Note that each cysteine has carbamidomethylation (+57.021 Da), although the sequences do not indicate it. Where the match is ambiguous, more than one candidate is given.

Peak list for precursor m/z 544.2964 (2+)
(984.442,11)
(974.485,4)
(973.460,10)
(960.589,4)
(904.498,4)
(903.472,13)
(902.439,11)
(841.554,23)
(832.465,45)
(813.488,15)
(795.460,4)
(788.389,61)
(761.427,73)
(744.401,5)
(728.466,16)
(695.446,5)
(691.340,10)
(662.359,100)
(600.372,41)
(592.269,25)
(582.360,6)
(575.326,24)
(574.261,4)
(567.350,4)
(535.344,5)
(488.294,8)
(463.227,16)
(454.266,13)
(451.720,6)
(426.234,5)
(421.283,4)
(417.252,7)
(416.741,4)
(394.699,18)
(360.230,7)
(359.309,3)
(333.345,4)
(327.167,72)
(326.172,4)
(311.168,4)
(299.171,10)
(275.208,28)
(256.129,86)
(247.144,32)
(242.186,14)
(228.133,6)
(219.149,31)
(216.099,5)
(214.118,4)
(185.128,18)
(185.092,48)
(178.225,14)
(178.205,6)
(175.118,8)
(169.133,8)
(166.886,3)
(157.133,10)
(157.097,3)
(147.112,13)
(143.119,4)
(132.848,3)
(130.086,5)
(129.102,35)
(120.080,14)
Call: (ac)-AAAAVSSAK(gg)R (0.99)
Calculated monoisotopic mass: 1086.5782 Da | Error: +0.1 ppm | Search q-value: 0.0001 | Protein: 5-formyltetrahydrofolate cyclo-ligase (MTHFS, P49914) | Position in protein: 2-11 | Species: Homo sapiens | Order not fixed by the main ion series: A1-A2
Marked peaks:
662.359,y5
256.129,b3
761.427,y6
327.167,b4
185.092,b2
832.465,y7
575.326,y4
488.294,y3
175.118,y1
417.252,y2
228.133,a3
426.234,b5
744.401,y6-NH3
214.118,int(AAA)
157.097,a2
Likely co-fragmented peptide: IANPVEGSSGR/2 at m/z 543.78, with b2 185.128, b3 299.171, y5 463.227, y6 592.269, y7 691.340, y8 788.389, y9 902.439

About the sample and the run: Species sampled: Homo sapiens. Sample conditions: strain: HEK293T; material: cells; genotype: mysterin RZ finger mutant (H4509A) overexpression; extract: K-ε-GG ubiquitin remnant peptide enrichment. The peptides result from digestion with trypsin. Precursors were fragmented using HCD; instrument: Orbitrap Fusion Lumos.